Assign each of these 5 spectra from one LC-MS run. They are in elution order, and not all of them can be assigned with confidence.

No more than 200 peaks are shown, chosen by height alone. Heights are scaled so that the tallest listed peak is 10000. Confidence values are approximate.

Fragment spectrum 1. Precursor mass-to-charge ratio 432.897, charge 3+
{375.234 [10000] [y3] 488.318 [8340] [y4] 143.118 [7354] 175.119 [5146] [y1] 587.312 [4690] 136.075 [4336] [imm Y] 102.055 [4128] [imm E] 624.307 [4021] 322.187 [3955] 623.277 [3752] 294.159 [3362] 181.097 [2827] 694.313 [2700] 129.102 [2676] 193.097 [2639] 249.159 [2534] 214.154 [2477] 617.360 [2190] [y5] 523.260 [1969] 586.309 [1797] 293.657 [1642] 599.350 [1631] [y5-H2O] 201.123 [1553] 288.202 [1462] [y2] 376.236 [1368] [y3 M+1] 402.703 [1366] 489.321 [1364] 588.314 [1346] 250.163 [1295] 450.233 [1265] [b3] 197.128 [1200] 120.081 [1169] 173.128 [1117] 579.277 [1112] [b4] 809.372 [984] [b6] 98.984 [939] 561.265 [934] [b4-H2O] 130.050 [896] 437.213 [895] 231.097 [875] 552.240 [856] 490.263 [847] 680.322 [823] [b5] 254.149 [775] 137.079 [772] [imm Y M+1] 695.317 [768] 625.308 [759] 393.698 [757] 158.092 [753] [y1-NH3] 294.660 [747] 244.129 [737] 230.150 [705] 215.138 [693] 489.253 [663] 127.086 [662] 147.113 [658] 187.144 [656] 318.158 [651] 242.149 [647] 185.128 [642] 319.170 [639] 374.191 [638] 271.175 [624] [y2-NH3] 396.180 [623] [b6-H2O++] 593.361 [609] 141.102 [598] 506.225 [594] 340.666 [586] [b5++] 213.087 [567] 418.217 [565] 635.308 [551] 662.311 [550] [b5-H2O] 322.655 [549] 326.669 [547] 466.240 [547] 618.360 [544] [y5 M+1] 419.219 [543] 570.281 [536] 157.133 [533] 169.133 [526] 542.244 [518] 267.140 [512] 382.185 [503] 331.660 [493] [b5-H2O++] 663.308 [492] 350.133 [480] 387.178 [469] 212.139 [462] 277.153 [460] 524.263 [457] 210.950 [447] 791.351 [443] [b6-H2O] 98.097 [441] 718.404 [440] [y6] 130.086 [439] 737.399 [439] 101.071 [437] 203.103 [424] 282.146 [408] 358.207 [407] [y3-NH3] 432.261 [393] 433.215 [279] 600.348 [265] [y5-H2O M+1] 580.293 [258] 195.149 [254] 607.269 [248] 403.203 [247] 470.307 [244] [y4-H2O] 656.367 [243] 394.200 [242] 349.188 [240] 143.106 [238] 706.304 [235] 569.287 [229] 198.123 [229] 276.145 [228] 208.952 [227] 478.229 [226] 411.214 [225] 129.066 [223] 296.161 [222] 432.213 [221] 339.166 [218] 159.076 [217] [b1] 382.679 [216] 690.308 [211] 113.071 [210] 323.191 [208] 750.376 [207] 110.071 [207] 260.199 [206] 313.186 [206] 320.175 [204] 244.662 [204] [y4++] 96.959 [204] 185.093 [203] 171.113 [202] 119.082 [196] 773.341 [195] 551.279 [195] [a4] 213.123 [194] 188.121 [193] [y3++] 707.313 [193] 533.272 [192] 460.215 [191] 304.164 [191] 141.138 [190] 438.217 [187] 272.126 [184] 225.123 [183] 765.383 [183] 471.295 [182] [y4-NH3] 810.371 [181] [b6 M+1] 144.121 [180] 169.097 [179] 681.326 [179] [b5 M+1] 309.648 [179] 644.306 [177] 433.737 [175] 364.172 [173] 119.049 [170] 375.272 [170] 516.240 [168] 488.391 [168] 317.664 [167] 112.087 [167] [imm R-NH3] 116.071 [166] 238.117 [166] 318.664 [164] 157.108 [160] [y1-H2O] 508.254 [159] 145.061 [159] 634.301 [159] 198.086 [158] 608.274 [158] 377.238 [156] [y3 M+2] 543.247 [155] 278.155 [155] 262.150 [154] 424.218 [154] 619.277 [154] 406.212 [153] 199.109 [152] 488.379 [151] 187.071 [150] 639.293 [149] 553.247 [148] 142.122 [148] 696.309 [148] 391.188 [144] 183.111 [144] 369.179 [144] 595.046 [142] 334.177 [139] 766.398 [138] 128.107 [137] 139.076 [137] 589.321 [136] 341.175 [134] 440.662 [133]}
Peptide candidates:
* [Carbamidomethyl]-TKYETELSLR (prob. 40%)
* TKYE[Carbamidomethyl]TELSLR (prob. 20%)
* TK[Carbamidomethyl]YETELSLR (prob. 10%)

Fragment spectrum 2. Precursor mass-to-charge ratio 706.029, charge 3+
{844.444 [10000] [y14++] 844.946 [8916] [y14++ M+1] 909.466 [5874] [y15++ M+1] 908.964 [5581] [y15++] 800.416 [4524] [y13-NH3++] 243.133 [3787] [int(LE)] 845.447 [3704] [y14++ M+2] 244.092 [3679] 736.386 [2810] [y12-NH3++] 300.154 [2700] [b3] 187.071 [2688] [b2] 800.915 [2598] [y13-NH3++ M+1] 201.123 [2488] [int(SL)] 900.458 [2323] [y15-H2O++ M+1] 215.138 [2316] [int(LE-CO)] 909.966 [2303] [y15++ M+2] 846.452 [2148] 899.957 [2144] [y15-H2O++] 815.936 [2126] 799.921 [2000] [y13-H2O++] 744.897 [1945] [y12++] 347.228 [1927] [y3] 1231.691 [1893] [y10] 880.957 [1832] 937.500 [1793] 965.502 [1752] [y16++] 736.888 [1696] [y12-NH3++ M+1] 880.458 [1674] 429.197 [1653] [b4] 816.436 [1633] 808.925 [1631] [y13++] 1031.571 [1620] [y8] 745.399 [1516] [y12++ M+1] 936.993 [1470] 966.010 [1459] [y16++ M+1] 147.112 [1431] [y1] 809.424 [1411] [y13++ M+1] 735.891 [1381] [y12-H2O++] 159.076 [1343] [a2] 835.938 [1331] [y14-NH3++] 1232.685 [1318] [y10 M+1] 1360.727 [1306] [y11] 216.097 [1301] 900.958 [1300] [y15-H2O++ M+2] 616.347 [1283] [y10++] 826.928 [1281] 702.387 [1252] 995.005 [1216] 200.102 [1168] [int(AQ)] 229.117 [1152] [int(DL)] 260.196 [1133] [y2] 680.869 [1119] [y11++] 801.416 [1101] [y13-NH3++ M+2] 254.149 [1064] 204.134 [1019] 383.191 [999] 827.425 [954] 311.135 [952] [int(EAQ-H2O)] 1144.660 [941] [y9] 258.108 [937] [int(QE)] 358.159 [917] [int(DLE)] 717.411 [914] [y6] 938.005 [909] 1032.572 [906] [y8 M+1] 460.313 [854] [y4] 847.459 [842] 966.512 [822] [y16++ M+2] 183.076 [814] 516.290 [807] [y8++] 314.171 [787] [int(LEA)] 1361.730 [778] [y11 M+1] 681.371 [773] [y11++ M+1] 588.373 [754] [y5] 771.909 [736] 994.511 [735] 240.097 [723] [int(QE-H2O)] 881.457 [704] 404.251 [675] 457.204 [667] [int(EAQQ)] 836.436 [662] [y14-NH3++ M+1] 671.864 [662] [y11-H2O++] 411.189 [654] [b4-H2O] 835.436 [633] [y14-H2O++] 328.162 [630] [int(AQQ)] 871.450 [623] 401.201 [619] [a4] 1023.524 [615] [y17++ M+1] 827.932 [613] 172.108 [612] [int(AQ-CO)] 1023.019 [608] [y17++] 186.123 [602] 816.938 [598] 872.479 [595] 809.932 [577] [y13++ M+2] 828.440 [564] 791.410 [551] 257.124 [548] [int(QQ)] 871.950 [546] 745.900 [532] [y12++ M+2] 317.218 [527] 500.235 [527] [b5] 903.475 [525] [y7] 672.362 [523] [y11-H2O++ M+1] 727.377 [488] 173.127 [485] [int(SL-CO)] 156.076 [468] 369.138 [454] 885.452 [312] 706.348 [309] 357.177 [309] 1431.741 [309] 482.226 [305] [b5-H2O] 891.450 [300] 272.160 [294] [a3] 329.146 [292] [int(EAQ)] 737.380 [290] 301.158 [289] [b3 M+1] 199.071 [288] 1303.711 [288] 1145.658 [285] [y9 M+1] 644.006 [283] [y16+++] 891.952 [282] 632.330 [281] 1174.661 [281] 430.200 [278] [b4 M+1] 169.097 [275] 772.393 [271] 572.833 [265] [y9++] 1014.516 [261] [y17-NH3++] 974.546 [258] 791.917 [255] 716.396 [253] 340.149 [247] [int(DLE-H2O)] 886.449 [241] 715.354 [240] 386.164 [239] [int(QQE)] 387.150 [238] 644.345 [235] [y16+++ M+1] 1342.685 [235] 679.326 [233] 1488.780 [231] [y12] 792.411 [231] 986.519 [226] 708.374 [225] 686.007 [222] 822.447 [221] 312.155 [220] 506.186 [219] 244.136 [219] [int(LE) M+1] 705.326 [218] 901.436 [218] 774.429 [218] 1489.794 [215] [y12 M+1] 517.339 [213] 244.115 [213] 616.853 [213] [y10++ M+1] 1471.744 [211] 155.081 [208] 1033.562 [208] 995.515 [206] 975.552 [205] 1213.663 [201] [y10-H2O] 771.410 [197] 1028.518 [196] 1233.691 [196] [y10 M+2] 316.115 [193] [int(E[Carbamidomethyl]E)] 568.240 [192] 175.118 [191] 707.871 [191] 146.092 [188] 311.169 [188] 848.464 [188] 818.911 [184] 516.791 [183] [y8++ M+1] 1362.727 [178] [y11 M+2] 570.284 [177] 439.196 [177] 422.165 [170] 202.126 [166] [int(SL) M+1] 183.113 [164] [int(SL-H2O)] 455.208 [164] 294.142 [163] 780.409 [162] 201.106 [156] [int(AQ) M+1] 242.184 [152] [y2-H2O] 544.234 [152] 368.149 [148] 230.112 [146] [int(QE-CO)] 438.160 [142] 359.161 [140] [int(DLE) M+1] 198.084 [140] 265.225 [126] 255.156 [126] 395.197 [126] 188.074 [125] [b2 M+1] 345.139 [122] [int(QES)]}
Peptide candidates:
* ADLEAQQESLKE[Carbamidomethyl]EQLSLK (prob. 70%)

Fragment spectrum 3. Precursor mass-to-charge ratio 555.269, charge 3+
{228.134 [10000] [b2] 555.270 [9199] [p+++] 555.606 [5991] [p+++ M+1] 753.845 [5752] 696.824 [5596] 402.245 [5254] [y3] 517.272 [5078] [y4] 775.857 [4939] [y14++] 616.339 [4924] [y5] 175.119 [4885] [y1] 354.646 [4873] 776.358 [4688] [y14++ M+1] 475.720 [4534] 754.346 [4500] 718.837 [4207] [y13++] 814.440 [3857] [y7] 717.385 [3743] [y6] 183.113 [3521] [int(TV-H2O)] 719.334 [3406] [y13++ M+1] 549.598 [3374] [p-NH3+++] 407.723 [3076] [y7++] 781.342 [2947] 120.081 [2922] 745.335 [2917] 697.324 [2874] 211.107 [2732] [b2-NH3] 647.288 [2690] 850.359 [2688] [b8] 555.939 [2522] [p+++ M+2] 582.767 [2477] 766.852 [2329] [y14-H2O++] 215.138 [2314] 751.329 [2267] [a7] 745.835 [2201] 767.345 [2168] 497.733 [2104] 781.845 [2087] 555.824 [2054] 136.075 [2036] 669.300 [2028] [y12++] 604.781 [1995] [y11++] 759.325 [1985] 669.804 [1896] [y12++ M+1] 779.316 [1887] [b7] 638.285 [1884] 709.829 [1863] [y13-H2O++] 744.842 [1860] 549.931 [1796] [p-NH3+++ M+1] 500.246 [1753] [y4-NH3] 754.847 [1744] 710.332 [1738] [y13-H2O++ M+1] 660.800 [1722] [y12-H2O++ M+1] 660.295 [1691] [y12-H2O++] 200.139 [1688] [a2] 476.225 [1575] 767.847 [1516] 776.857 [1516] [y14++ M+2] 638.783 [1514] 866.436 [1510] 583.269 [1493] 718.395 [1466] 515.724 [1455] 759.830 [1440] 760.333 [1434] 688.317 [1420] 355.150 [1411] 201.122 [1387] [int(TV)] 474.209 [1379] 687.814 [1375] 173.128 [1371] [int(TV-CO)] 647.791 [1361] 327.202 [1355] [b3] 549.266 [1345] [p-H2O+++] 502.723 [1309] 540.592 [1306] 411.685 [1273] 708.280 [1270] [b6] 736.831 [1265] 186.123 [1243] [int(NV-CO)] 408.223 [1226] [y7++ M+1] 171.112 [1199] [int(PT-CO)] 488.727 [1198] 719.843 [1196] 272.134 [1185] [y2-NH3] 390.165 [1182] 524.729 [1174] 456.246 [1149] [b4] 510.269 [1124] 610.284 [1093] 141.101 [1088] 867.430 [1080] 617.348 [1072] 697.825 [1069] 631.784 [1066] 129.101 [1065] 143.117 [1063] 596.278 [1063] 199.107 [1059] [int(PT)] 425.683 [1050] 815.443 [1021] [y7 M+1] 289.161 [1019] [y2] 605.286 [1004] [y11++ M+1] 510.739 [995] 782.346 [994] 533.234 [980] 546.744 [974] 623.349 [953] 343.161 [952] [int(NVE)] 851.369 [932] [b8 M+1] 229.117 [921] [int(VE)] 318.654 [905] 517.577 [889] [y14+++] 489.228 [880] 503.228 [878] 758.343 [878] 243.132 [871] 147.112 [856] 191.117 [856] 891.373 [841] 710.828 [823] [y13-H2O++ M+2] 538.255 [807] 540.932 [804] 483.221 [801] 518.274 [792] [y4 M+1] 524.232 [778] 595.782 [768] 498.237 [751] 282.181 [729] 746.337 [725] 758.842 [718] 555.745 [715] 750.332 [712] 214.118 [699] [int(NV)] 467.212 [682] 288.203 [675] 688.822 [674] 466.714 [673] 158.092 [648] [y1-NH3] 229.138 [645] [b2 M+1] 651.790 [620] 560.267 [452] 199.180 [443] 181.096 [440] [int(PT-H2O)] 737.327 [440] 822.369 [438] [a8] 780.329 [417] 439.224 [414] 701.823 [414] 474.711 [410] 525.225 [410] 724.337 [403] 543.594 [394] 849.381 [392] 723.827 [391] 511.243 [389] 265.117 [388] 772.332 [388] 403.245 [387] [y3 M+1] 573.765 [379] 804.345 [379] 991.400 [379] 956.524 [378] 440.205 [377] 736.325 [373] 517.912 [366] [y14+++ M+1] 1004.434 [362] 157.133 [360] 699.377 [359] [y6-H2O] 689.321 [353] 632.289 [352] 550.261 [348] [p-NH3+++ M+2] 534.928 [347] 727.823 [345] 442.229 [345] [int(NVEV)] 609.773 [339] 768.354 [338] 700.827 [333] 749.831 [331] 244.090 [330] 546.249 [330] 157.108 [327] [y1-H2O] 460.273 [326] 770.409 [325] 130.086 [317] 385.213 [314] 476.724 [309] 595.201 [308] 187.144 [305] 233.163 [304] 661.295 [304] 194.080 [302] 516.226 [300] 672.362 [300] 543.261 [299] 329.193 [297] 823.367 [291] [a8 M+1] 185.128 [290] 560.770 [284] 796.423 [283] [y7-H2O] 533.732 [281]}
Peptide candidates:
* LNVEVDAAPTVDLNR plus a calcium ion in place of two protons (+37.947 Da), site not determined (prob. 90%)
Organism: Homo sapiens

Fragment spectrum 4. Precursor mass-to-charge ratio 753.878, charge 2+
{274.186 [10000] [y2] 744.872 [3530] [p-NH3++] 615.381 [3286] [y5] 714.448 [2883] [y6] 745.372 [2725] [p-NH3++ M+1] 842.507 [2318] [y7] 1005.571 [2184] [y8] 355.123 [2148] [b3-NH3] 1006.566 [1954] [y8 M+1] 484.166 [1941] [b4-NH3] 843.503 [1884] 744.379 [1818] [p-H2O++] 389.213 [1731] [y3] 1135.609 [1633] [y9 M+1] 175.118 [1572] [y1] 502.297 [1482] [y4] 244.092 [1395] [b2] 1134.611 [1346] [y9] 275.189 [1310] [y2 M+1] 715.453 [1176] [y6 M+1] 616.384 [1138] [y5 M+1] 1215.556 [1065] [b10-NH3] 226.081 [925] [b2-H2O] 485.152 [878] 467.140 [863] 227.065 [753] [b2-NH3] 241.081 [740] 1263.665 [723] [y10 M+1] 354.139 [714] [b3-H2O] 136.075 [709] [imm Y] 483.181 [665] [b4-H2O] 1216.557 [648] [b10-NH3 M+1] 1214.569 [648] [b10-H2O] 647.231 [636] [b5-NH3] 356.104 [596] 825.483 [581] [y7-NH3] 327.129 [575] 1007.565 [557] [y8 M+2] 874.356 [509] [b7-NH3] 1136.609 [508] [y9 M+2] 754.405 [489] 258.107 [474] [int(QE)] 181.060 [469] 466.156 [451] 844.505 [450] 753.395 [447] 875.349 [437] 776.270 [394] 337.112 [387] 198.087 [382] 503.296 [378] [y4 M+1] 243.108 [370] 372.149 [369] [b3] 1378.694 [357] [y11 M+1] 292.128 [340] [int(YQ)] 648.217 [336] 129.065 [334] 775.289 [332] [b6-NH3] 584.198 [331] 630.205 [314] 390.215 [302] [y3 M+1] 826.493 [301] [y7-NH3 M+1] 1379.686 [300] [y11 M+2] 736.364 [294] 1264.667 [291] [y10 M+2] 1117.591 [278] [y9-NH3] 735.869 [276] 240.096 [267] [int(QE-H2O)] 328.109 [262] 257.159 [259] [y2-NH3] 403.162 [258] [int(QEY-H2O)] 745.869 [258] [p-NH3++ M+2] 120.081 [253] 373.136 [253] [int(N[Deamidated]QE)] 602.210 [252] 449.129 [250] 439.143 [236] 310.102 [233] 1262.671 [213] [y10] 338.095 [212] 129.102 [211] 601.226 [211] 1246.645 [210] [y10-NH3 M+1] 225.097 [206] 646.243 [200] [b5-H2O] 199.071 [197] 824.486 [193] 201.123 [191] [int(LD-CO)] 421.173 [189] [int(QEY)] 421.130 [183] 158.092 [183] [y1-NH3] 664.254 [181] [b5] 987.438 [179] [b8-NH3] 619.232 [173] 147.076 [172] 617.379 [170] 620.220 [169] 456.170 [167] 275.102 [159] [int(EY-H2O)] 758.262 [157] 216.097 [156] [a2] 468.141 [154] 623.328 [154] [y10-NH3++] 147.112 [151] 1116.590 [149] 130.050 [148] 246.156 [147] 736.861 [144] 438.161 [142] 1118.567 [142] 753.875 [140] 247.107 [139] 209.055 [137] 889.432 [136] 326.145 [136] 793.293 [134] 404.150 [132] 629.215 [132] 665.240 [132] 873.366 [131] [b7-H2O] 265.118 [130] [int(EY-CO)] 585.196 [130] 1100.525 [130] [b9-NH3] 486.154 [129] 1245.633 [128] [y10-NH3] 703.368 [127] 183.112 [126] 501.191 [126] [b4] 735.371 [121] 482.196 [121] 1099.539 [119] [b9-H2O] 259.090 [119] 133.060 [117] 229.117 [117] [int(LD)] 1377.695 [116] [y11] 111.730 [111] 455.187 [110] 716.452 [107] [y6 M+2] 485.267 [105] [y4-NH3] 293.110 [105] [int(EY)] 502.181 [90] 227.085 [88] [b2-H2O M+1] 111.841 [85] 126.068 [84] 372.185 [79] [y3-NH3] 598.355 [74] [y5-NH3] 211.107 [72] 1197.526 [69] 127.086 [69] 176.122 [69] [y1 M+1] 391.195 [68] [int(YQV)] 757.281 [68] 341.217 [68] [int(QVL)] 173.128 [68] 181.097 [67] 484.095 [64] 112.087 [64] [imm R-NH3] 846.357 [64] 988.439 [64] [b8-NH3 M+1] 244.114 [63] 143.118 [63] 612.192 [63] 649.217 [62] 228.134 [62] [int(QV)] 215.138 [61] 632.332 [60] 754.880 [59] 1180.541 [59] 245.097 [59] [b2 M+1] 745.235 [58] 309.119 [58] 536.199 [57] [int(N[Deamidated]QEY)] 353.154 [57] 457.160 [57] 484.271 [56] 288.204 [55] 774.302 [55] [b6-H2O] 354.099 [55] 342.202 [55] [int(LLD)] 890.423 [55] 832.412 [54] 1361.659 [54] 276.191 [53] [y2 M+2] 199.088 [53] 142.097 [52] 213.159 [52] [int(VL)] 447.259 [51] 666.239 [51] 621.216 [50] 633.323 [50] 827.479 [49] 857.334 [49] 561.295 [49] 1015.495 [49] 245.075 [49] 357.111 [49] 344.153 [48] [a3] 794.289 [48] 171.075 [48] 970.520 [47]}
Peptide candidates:
* QN[Deamidated]QEYQVLLDVR isolated at M+1 (prob. 55%)
* QN[Deamidated]Q[Deamidated]EYQVLLDVR (prob. 25%)
* QNQ[Deamidated]EYQVLLDVR isolated at M+1 (prob. 10%)

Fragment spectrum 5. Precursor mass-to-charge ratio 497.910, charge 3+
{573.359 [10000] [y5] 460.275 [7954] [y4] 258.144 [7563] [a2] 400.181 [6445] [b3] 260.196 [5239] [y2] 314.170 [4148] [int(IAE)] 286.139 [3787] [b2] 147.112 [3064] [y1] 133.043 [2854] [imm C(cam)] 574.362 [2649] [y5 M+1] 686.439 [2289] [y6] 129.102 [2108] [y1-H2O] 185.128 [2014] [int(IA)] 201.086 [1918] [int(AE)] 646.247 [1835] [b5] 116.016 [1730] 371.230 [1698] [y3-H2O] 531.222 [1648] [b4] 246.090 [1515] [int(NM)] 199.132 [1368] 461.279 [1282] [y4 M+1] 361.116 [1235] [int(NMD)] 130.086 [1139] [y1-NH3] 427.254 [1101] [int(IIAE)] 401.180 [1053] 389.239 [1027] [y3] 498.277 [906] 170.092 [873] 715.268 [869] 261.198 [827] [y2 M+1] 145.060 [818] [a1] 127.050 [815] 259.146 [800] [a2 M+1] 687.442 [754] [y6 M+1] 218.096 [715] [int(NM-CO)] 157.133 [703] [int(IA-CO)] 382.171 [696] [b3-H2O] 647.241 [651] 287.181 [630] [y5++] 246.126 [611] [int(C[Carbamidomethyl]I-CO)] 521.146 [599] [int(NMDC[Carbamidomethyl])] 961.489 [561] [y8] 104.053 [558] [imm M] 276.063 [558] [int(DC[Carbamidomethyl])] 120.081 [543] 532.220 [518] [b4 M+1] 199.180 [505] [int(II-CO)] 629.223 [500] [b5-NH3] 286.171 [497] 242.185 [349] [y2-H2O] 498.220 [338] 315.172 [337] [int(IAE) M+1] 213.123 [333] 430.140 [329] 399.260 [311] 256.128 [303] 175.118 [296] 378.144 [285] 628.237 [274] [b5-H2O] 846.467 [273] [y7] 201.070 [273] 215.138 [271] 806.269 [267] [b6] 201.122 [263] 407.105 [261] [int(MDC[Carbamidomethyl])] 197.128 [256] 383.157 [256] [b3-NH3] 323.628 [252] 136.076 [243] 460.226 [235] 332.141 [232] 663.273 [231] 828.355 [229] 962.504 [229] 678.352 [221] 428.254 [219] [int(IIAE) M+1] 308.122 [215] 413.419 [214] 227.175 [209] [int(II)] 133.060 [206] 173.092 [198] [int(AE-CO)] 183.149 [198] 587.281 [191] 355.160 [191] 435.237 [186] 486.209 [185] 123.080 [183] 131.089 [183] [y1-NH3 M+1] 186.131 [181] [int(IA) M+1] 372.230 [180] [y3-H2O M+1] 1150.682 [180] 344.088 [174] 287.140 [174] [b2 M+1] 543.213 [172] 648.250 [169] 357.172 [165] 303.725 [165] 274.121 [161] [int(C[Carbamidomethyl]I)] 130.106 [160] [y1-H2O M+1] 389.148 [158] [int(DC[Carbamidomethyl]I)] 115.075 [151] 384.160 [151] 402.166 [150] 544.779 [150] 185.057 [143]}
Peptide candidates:
* [Carbamidomethyl]-DLNMDC[Carbamidomethyl]IIAEIK (prob. 60%)
* D[Carbamidomethyl]LNMDC[Carbamidomethyl]IIAEIK (prob. 15%)

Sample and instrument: Sample organism: Homo sapiens. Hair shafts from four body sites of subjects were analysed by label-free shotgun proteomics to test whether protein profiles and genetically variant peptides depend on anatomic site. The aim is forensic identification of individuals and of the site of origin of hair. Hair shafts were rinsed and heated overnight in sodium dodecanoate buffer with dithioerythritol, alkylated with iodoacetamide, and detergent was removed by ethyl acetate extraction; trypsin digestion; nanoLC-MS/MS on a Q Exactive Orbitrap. Digest: trypsin. Fragmentation was carried out by HCD, with Q Exactive as the instrument.